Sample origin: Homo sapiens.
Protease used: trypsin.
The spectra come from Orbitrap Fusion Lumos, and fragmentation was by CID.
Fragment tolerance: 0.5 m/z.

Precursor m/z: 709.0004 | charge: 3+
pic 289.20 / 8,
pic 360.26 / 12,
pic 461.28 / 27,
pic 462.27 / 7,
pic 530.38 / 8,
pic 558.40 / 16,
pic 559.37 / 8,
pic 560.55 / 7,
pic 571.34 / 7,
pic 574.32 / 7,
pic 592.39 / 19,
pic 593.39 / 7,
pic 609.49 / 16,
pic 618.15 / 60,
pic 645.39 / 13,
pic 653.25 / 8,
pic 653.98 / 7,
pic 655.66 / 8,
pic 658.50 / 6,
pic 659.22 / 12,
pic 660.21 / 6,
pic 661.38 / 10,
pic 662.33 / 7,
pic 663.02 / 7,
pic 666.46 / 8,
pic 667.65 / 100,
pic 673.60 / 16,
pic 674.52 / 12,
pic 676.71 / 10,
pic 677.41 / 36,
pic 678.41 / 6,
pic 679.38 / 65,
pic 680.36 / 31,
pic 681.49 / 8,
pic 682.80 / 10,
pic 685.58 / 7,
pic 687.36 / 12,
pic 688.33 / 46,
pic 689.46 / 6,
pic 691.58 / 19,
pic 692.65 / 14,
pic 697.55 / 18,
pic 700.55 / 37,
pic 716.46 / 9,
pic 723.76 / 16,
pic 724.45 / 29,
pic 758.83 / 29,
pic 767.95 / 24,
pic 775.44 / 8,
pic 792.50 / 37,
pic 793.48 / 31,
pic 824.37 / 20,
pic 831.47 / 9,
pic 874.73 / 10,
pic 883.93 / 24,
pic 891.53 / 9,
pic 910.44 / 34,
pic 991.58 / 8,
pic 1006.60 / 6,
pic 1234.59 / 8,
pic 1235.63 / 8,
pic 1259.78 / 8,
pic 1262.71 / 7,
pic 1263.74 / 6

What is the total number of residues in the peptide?
17 amino acid residues.

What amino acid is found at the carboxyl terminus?
R, arginine.

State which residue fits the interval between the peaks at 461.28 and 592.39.
The distance between the peaks is 131.11, which fits the residue mass of methionine (M), 131.04.

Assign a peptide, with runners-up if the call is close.
(+229.16)-QEASADC(+57.02)QDVISMTANR
Posterior probability: 0.99

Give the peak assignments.
y(2) 289.20, y(3) 360.26, y(4) 461.28, y(4) M+1 462.27, a(3) 530.38, b(3) 558.40, b(3) M+1 559.37, y(5)-H2O 574.32, y(5) 592.39, y(5) M+1 593.39, b(9)++ 618.15, b(4) 645.39, b(10)-H2O++ 658.50, y(6)-H2O 661.38, b(10)++ 667.65, y(6) 679.38, y(6) M+1 680.36, b(5) 716.46, y(7) 792.50, b(6) 831.47, y(8) 891.53, b(7) 991.58, y(9) 1006.60, b(9) 1234.59